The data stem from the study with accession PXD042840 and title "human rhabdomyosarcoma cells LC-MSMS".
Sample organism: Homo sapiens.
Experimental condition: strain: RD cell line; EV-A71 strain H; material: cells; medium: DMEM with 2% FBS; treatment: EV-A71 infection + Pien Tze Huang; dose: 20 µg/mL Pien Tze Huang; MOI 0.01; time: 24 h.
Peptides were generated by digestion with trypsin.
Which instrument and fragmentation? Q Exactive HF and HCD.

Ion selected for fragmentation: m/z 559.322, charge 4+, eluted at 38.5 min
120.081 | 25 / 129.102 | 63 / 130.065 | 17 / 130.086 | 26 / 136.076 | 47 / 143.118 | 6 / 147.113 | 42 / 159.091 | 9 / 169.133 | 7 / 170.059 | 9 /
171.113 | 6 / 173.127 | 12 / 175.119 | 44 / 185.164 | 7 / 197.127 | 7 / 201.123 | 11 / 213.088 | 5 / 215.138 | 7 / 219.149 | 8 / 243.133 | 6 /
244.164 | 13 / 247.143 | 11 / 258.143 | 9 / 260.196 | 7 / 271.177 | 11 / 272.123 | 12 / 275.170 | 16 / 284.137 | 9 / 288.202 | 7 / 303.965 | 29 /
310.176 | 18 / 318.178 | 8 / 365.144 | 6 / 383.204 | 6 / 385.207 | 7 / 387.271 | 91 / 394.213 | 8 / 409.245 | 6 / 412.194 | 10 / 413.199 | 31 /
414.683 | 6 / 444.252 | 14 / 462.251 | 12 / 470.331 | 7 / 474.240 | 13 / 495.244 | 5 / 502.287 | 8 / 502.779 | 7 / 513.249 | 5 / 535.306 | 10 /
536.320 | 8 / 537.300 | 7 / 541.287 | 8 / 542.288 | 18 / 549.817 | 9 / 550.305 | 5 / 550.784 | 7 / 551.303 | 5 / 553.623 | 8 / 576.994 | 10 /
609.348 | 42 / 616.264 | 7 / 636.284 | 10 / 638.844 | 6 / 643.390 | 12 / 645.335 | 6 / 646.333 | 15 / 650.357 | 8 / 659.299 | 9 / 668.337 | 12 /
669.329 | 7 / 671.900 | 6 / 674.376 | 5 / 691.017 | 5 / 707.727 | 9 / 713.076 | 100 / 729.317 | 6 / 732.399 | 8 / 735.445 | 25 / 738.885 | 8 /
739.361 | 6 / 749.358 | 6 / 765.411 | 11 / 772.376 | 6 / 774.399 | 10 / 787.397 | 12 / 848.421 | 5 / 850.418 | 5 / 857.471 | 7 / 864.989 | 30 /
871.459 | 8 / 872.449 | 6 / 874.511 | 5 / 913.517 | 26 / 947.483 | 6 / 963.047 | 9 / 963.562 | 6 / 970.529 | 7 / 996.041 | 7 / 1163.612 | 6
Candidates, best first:
#1 PPTRPTDKPLRLPLQDVYK, 0.90
PTMs: none
Chemical formula: C102H168N28O28
Explained intensity: 31%
Cleavages seen: 6 of 18
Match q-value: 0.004
Termini: one end was not made by the enzyme
Fragment ions: {"y(1)-H2O": 129.102, "y(1)-NH3": 130.086, "imm. Y": 136.076, "y(1)": 147.113, "y(2)": 310.176, "y(3)": 409.245, "b(16) 3+": 609.348, "b(6)": 650.357, "internal-PTRPTD": 668.337, "y(18) 3+": 713.076, "y(6)": 765.411, "b(16) 2+": 913.517, "b(17) 2+": 963.047}